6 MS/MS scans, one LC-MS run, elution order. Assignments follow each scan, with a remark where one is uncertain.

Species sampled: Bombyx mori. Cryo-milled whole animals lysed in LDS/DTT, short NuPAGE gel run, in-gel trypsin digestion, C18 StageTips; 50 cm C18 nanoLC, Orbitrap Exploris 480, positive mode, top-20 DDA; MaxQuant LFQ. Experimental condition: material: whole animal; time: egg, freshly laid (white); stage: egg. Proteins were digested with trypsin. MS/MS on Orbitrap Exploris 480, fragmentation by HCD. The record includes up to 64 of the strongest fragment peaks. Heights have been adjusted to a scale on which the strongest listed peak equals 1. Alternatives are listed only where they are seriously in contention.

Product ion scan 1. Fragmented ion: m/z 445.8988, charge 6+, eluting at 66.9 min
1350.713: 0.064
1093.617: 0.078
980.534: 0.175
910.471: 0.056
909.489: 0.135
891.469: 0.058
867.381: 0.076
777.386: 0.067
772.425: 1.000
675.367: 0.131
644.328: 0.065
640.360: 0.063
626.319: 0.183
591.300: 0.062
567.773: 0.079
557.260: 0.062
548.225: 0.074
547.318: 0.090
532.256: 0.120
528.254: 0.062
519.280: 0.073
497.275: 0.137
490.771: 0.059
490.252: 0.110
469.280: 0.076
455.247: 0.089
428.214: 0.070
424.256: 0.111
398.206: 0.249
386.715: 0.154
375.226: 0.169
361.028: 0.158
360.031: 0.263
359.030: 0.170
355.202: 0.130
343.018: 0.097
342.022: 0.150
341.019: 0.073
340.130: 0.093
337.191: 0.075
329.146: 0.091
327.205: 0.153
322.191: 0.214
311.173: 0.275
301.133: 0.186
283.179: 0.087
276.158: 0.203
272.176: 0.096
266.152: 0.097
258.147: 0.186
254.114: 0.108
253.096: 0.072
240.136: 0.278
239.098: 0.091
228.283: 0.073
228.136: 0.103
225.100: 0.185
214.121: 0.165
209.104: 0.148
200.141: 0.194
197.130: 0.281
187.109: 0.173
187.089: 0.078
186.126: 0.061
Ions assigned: 276.16 is y2; 375.23 is y3; 490.25 is y4; 675.37 is y5; 772.43 is y6; 386.72 is y6++; 909.49 is y7; 455.25 is y7++; 980.53 is y8; 490.77 is y8++; 1093.62 is y9; 547.32 is y9++; 640.36 is y10++; 1350.71 is y11; 187.11 is b2; 258.15 is b3; 355.20 is b4; 891.47 is y7-H2O; 240.14 is b3-H2O; 337.19 is b4-H2O; 327.21 is a4; 311.17 is int PVN; 322.19 is int LAH; 340.13 is int SHD; 398.21 is int PK(+57.02)D; 424.26 is int PVNL; 497.28 is int PK(+57.02)DV; 626.32 is int PK(+57.02)DVE
Best hit: VSAPVNLYHSHDAWLAHPK(+57.02)DVEK
Estimated confidence: 70%

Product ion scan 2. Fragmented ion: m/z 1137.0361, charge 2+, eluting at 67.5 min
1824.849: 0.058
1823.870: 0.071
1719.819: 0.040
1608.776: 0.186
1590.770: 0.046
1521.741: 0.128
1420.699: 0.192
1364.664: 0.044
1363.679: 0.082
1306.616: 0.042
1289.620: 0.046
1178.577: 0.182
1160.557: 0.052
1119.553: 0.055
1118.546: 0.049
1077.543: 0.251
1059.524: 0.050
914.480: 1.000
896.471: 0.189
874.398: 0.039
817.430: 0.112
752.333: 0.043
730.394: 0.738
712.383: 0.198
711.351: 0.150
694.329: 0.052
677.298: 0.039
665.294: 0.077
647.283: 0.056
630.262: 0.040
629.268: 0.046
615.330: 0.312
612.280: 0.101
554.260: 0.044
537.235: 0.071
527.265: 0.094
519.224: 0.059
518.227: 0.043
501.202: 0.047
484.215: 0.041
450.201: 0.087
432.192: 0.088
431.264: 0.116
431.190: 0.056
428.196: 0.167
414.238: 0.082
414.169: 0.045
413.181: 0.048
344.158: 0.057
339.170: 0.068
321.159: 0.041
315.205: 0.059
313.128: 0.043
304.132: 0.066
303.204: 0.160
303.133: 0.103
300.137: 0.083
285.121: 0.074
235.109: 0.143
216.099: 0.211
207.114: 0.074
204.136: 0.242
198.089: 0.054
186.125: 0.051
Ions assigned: 204.14 is y2; 303.20 is y3; 431.26 is y4; 730.39 is y6; 817.43 is y7; 914.48 is y8; 1077.54 is y9; 1363.68 is y12; 1420.70 is y13; 1521.74 is y14; 1608.78 is y15; 1823.87 is y17; 235.11 is b2; 450.20 is b4; 537.24 is b5; 665.29 is b6; 752.33 is b7; 186.13 is y2-H2O; 414.24 is y4-NH3; 896.47 is y8-H2O; 1059.52 is y9-H2O; 1289.62 is y11-NH3; 1590.77 is y15-H2O; 1719.82 is y16-NH3; 304.13 is b3-H2O; 432.19 is b4-H2O; 519.22 is b5-H2O; 647.28 is b6-H2O; 207.11 is a2; 198.09 is int SQ-H2O; 216.10 is int SQ; 285.12 is int SSQ-H2O; 300.14 is int PW(+15.99); 303.13 is int SSQ; 344.16 is int QSQ; 428.20 is int PW(+15.99)Q; 431.19 is int SQSQ; 527.27 is int PW(+15.99)QV; 612.28 is int PSPW(+15.99)Q; 711.35 is int PSPW(+15.99)QV
Best hit: FSSQSQSTGGQTYPSPW(+15.99)QVGK
Estimated confidence: 60%
Alternative assignments: FSSQSQSTGGQTYPSP(+15.99)WQVGK (prob. 15%)
Too few site-determining ions to place the modification firmly.

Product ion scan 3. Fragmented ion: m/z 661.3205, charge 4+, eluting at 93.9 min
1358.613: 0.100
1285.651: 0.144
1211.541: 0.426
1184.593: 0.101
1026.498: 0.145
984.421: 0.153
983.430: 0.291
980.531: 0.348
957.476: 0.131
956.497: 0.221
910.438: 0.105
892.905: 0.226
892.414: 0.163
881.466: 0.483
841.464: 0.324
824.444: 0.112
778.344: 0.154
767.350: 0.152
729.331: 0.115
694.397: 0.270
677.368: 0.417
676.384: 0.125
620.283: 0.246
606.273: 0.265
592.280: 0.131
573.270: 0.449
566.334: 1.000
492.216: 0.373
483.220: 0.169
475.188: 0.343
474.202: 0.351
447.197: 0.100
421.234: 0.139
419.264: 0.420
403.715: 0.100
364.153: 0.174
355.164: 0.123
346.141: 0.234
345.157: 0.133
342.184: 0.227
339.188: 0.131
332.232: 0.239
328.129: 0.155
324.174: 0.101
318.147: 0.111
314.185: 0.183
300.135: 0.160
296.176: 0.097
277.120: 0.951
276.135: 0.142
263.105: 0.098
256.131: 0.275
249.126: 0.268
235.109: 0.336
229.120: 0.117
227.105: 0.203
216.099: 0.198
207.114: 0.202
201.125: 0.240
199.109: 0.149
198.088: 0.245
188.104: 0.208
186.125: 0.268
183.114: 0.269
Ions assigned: 332.23 is y2; 419.26 is y3; 566.33 is y4; 694.40 is y5; 841.46 is y6; 421.23 is y6++; 956.50 is y7; 1184.59 is y9; 1285.65 is y10; 1026.50 is y16++; 216.10 is b2; 492.22 is b4; 676.38 is y5-H2O; 677.37 is y5-NH3; 339.19 is y5-NH3++; 824.44 is y6-NH3; 198.09 is b2-H2O; 345.16 is b3-H2O; 346.14 is b3-NH3; 474.20 is b4-H2O; 475.19 is b4-NH3; 573.27 is b5-H2O; 778.34 is b13-H2O++; 892.41 is b15-H2O++; 892.91 is b15-NH3++; 188.10 is a2; 199.11 is int PE-CO; 201.13 is int EV-CO; 207.11 is int SF-CO; 227.11 is int PE; 229.12 is int EV; 235.11 is int SF; 249.13 is int FT; 263.11 is int DF; 276.14 is int FQ; 277.12 is int FE; 355.16 is int PEQ; 364.15 is int SFE; 483.22 is int PEQQ; 620.28 is int PEQQH; 767.35 is int PEQQHF
Best hit: QSFEVPEQQHFTDLDFQFSK(+57.02)K
Estimated confidence: 65%
Alternative assignments: QSFEVPEQQHFTDLDFQFSKK(+57.02) (prob. 10%)
Too few site-determining ions to place the modification firmly.

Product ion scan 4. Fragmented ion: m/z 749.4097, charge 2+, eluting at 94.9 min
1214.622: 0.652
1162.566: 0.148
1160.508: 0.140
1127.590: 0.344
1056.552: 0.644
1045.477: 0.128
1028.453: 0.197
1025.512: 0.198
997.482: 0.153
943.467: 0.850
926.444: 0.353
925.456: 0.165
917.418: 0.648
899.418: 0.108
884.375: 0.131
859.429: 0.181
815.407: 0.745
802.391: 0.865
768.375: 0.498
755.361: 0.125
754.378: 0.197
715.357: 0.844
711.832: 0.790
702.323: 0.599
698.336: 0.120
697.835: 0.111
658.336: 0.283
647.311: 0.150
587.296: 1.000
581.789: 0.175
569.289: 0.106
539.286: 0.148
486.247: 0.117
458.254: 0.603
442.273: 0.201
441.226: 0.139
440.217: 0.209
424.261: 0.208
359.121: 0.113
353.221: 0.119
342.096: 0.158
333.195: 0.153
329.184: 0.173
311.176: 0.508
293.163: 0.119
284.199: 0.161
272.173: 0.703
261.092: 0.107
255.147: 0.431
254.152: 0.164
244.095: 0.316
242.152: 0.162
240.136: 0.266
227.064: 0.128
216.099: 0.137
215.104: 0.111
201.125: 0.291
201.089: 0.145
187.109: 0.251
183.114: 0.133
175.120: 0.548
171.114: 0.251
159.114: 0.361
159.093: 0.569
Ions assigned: 175.12 is y1; 486.25 is y4; 587.30 is y5; 702.32 is y6; 815.41 is y7; 943.47 is y8; 1056.55 is y9; 1127.59 is y10; 1214.62 is y11; 171.11 is b2; 284.20 is b3; 442.27 is b5; 569.29 is y5-H2O; 925.46 is y8-H2O; 926.44 is y8-NH3; 353.22 is b4-H2O; 424.26 is b5-H2O
Best hit: GLISALQLDTSAH(+15.99)R
Estimated confidence: 70%

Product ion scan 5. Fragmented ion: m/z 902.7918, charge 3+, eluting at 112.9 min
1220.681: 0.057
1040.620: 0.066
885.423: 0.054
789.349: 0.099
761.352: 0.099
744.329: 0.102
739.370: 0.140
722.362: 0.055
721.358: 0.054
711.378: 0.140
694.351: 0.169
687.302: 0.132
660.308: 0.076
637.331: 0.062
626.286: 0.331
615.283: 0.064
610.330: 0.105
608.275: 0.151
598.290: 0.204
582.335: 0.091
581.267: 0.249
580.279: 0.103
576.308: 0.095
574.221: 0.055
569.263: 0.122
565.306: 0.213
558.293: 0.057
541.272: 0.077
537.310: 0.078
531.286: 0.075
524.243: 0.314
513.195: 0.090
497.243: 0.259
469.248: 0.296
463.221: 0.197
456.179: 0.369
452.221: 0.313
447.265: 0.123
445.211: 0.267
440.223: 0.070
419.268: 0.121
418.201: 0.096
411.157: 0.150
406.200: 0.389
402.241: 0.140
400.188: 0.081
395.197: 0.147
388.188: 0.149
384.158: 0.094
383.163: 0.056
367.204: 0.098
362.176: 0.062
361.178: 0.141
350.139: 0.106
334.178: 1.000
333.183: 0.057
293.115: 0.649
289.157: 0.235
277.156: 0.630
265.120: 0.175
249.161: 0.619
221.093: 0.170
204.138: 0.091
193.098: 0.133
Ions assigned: 1040.62 is y9; 277.16 is b2; 406.20 is b3; 569.26 is b4; 739.37 is b6; 388.19 is b3-H2O; 721.36 is b6-H2O; 249.16 is a2; 541.27 is a4; 711.38 is a6
Best hit: LYEYLGYWYTEANPLKLTQNGK(+42.01)
Estimated confidence: 40%

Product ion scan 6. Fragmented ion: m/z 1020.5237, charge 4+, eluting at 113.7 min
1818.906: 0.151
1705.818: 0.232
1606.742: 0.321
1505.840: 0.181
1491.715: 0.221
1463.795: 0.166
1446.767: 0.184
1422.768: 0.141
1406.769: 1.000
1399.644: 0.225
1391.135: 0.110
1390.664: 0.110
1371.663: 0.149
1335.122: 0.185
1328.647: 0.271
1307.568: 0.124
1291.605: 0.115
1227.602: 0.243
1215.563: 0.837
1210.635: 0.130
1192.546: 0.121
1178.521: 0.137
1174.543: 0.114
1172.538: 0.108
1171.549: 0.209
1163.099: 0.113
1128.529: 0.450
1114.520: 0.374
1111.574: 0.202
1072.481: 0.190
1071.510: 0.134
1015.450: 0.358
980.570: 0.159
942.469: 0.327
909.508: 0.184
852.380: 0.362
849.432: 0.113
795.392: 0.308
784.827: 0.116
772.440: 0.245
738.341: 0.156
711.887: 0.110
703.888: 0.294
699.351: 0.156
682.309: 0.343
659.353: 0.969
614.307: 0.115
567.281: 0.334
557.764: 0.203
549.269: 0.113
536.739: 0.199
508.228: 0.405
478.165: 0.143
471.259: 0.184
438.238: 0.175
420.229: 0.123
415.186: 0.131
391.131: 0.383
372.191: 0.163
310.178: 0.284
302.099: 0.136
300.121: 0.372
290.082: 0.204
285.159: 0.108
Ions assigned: no ion series assigned
Best hit: unassigned